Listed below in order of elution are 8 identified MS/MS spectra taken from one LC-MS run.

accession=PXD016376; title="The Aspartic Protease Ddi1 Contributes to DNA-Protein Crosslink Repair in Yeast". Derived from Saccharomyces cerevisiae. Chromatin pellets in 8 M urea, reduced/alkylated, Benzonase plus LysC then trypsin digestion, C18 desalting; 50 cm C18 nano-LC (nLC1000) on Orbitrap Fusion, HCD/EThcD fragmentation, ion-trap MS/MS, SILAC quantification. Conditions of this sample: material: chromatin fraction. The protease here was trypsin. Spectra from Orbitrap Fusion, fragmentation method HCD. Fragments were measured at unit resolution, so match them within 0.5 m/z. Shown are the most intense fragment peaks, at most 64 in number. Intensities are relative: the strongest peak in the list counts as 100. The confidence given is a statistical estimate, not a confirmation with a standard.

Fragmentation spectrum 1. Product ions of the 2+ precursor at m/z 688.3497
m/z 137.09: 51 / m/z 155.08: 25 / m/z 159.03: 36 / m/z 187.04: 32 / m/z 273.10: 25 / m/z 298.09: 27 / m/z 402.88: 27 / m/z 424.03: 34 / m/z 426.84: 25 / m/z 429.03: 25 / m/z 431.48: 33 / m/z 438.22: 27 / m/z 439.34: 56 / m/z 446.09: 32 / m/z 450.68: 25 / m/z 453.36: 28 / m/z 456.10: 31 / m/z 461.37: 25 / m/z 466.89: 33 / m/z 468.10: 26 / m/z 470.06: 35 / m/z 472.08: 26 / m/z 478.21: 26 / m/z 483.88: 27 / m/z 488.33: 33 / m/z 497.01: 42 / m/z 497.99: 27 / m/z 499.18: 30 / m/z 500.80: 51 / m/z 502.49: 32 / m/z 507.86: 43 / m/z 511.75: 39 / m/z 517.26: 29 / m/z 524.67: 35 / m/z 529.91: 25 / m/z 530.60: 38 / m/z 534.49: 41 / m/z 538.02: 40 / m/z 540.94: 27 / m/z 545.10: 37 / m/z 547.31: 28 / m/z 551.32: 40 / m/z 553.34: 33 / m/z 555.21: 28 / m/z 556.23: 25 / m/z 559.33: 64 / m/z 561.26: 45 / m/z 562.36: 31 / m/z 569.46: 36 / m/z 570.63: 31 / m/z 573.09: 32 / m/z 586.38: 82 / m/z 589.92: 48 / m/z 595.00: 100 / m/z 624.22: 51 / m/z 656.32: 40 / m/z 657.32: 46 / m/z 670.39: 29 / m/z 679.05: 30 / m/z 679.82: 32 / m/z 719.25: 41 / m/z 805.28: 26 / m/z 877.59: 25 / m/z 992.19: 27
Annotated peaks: 155.08 is y1; 499.18 is y4; 586.38 is y5; 657.32 is y6; 187.04 is b2; 547.31 is b5; 719.25 is b7; 877.59 is b9; 137.09 is y1-H2O; 159.03 is a2; 679.05 is parent-H2O++
Peptide: SVPR[Label:13C(6)15N(4)]PGDASNTEK[Label:13C(6)15N(2)], probability 0.99
Organism: Saccharomyces cerevisiae

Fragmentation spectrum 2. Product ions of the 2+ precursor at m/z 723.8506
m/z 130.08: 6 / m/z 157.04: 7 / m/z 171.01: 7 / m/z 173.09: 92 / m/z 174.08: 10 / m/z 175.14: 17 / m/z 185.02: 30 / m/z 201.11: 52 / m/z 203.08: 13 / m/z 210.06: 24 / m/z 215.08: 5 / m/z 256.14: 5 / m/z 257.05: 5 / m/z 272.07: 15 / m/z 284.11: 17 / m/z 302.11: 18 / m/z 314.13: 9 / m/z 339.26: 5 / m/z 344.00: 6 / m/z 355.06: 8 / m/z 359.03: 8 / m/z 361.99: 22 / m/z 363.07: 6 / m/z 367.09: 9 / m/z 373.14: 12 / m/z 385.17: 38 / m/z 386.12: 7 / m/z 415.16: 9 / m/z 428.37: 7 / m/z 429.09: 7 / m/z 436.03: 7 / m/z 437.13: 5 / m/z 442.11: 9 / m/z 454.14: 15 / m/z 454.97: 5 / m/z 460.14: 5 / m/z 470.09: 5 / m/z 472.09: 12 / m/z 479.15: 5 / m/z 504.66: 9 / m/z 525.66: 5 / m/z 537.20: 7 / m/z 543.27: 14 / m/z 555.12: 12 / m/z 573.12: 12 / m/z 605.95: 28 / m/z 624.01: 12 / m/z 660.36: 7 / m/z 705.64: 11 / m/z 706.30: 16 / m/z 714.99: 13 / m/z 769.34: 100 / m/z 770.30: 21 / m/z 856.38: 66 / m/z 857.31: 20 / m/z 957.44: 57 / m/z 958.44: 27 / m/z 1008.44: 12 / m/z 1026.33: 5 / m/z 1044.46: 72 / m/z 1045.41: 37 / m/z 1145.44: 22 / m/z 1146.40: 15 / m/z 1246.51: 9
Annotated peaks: 185.02 is y1; 314.13 is y2; 415.16 is y3; 543.27 is y4; 769.34 is y6; 856.38 is y7; 957.44 is y8; 479.15 is y8++; 1044.46 is y9; 1145.44 is y10; 1246.51 is y11; 624.01 is y11++; 201.11 is b2; 302.11 is b3; 1026.33 is y9-H2O; 284.11 is b3-H2O; 472.09 is b5-H2O; 660.36 is b7-H2O; 173.09 is a2; 385.17 is b4-H2O or y6++; 573.12 is y10++ or b6-H2O; 714.99 is parent-H2O++; 770.30 is y6 iso1; 857.31 is y7 iso1; 958.44 is y8 iso1; 1045.41 is y9 iso1; 1146.40 is y10 iso1
Peptide: SITTSTSPEQTER[Label:13C(6)15N(4)], probability 0.99
Organism: Saccharomyces cerevisiae

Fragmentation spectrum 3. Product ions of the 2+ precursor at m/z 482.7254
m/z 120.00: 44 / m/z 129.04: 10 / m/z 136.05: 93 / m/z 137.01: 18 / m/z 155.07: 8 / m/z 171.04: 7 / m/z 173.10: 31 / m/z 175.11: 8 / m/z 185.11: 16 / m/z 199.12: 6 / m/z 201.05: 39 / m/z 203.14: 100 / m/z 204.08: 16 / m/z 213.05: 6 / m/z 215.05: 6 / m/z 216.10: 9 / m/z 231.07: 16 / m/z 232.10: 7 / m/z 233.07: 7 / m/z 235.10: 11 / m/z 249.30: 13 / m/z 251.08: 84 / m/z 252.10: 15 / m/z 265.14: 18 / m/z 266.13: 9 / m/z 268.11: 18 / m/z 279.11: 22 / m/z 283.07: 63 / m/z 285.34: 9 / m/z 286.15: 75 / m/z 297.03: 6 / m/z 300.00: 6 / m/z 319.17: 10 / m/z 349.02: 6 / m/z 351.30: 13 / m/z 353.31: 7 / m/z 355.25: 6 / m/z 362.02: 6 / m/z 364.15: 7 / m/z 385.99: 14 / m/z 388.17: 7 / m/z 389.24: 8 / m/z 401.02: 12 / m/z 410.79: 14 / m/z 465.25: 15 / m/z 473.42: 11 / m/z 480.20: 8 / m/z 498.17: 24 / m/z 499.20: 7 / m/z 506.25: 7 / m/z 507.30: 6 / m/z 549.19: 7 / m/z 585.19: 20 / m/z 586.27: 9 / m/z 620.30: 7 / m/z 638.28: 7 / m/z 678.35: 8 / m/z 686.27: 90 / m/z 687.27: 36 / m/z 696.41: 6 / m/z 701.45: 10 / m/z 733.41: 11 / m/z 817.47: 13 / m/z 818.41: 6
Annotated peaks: 185.11 is y1; 286.15 is y2; 401.02 is y3; 498.17 is y4; 585.19 is y5; 686.27 is y6; 817.47 is y7; 279.11 is b2; 268.11 is y2-H2O; 480.20 is y4-H2O; 362.02 is b3-H2O; 251.08 is a2; 499.20 is y4 iso1; 586.27 is y5 iso1; 687.27 is y6 iso1; 818.41 is y7 iso1
Peptide: FMTSPDTR[Label:13C(6)15N(4)], probability 0.99
Organism: Saccharomyces cerevisiae

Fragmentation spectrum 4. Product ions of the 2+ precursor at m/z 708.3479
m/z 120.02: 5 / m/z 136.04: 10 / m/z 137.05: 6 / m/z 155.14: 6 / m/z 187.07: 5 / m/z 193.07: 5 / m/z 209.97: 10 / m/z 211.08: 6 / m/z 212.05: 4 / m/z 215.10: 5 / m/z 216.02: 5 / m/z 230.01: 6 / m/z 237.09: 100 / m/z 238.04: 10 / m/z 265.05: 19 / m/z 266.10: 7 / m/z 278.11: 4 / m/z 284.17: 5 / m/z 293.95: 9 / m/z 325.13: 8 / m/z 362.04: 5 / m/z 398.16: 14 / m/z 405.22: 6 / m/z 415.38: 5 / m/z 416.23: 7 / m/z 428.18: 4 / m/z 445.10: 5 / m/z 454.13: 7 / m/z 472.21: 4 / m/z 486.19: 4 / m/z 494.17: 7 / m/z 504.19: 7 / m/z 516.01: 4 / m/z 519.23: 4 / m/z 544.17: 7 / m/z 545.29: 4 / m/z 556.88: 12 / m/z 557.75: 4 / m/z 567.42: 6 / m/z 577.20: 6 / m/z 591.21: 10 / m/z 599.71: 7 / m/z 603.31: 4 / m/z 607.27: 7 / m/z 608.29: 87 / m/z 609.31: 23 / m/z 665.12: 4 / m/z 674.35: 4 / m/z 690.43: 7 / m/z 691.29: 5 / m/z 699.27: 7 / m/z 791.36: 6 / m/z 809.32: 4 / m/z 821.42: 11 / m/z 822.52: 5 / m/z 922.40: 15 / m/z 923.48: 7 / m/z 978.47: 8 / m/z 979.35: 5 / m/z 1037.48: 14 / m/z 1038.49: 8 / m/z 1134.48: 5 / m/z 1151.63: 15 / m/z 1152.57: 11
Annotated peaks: 155.14 is y1; 284.17 is y2; 398.16 is y3; 608.29 is y5; 821.42 is y7; 922.40 is y8; 1037.48 is y9; 519.23 is y9++; 1151.63 is y10; 265.05 is b2; 494.17 is b4; 591.21 is y5-NH3; 690.43 is y6-NH3; 1134.48 is y10-NH3; 362.04 is b3-NH3; 577.20 is b5-H2O; 791.36 is b7-NH3; 237.09 is a2; 699.27 is parent-H2O++; 136.04 is imm. Y; 609.31 is y5 iso1; 822.52 is y7 iso1; 923.48 is y8 iso1; 1038.49 is y9 iso1; 1152.57 is y10 iso1
Peptide: TYNDTNVPINEK[Label:13C(6)15N(2)], probability 0.99
Organism: Saccharomyces cerevisiae

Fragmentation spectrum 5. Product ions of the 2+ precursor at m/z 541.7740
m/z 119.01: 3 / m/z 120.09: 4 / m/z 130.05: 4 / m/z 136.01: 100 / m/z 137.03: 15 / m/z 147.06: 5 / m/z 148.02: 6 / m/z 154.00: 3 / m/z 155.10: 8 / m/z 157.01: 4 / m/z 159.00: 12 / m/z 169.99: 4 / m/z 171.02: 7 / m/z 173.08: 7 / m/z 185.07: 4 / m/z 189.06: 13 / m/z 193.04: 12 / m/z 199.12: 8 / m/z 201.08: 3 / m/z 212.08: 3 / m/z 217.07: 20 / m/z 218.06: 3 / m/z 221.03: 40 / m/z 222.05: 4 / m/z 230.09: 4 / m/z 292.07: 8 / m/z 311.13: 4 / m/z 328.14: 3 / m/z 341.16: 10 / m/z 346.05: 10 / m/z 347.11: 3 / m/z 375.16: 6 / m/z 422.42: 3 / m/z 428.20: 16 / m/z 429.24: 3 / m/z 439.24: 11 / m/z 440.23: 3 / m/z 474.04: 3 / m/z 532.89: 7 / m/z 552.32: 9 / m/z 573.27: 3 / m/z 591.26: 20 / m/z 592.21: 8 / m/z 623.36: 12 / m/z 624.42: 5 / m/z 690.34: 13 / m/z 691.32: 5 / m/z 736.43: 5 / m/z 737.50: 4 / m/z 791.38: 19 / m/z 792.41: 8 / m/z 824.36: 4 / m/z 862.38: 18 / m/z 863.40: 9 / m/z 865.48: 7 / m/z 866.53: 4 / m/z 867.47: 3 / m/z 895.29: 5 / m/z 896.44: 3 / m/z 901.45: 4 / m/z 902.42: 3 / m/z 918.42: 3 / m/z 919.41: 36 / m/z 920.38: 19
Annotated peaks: 155.10 is y1; 341.16 is y2; 428.20 is y3; 591.26 is y4; 690.34 is y5; 791.38 is y6; 862.38 is y7; 919.41 is y8; 221.03 is b2; 292.07 is b3; 573.27 is y4-H2O; 901.45 is y8-H2O; 375.16 is b4-H2O; 193.04 is a2; 159.00 is imm. W; 429.24 is y3 iso1; 592.21 is y4 iso1; 691.32 is y5 iso1; 792.41 is y6 iso1; 863.40 is y7 iso1; 920.38 is y8 iso1
Peptide: YGATVYSWK[Label:13C(6)15N(2)], probability 0.99
Organism: Saccharomyces cerevisiae

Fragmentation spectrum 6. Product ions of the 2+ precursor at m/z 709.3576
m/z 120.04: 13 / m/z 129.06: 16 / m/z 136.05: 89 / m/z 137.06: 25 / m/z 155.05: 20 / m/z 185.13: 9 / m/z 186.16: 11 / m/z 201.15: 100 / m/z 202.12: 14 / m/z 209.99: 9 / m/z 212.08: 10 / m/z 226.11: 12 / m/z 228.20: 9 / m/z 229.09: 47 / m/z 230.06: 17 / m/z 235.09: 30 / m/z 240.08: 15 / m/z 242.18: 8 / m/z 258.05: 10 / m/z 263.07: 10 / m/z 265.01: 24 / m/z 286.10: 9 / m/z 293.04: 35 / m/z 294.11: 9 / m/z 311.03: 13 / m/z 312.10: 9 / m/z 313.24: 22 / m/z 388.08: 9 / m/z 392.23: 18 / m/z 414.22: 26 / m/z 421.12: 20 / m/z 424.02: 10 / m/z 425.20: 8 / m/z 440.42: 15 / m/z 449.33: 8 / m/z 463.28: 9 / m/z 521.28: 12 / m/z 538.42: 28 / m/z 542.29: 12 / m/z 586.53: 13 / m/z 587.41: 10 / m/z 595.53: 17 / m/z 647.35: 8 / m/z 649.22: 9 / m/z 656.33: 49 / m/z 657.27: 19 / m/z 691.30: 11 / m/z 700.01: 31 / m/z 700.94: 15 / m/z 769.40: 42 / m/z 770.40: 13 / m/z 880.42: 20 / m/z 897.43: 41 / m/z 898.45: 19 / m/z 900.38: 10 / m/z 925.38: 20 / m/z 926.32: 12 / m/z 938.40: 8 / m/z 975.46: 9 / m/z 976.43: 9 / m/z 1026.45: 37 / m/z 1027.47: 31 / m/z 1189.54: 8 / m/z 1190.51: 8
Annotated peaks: 155.05 is y1; 226.11 is y2; 313.24 is y3; 414.22 is y4; 542.29 is y5; 656.33 is y6; 769.40 is y7; 897.43 is y8; 449.33 is y8++; 1026.45 is y9; 1189.54 is y10; 595.53 is y10++; 229.09 is b2; 392.23 is b3; 521.28 is b4; 649.22 is b5; 880.42 is y8-NH3; 201.15 is a2; 976.43 is a8; 700.01 is parent-H2O++; 136.05 is imm. Y; 657.27 is y6 iso1; 770.40 is y7 iso1; 898.45 is y8 iso1
Peptide: DIYEQLNQTSAK[Label:13C(6)15N(2)], probability 0.99
Organism: Saccharomyces cerevisiae

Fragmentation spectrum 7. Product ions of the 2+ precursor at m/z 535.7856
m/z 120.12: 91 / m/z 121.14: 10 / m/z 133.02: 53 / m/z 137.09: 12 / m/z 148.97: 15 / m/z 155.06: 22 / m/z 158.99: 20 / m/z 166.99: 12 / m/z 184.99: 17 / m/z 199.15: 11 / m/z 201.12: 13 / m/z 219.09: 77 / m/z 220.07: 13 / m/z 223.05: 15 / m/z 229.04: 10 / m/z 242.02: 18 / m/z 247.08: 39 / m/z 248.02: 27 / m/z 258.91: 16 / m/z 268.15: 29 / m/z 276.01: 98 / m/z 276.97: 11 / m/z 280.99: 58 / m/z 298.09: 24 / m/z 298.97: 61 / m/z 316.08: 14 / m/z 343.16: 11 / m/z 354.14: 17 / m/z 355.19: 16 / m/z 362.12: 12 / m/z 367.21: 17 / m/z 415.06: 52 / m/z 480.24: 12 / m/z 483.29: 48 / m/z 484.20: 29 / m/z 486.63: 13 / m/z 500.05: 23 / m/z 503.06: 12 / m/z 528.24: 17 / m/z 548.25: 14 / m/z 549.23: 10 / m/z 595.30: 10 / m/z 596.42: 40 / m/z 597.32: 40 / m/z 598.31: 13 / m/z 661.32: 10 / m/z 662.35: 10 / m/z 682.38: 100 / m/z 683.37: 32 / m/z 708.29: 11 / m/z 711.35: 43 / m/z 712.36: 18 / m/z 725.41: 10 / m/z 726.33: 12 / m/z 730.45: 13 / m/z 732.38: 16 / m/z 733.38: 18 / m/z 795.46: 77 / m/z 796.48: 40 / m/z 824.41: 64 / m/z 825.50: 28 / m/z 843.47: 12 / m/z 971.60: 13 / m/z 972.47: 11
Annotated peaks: 155.06 is y1; 268.15 is y2; 367.21 is y3; 480.24 is y4; 595.30 is y5; 682.38 is y6; 795.46 is y7; 276.01 is b2; 137.09 is y1-H2O; 683.37 is y6 iso1; 796.48 is y7 iso1
Peptide: DC[Carbamidomethyl]ISDLVLK[Label:13C(6)15N(2)], probability 0.99
Organism: Saccharomyces cerevisiae

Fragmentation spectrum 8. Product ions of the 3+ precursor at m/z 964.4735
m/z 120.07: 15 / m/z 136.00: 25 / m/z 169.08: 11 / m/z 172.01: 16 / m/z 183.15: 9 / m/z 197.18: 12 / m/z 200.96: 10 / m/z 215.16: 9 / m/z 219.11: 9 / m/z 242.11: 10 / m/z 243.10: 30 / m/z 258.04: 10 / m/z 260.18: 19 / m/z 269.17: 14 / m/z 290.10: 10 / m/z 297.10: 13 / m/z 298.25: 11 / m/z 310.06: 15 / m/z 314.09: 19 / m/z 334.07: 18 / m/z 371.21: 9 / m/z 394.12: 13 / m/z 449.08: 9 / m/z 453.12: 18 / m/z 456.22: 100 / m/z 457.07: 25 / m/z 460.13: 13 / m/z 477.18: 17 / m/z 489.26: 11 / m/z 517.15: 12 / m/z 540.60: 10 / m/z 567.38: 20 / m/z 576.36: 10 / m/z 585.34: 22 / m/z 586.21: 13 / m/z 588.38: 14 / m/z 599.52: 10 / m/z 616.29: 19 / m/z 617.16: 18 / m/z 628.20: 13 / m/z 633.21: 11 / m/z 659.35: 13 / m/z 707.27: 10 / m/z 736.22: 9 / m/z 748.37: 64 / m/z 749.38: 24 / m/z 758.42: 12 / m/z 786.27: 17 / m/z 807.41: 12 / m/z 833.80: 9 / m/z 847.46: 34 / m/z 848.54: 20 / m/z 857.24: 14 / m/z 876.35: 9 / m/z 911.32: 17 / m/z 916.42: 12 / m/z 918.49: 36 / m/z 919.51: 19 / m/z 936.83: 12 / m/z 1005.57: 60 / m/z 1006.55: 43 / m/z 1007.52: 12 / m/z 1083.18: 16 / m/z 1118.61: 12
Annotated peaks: 260.18 is y2; 456.22 is y4; 585.34 is y5; 748.37 is y6; 847.46 is y7; 918.49 is y8; 1005.57 is y9; 1118.61 is y10; 172.01 is b2; 243.10 is b3; 314.09 is b4; 477.18 is b5; 633.21 is b7; 916.42 is b10; 297.10 is b4-NH3; 460.13 is b5-NH3; 517.15 is b6-NH3; 616.29 is b7-NH3; 215.16 is a3; 136.00 is imm. Y; 457.07 is y4 iso1; 749.38 is y6 iso1; 848.54 is y7 iso1; 919.51 is y8 iso1; 1006.55 is y9 iso1
Peptide: GNAAYGVGLLC[Carbamidomethyl]EYASMDISAVYEPVLK with an M+1 precursor, probability 0.99
Organism: Saccharomyces cerevisiae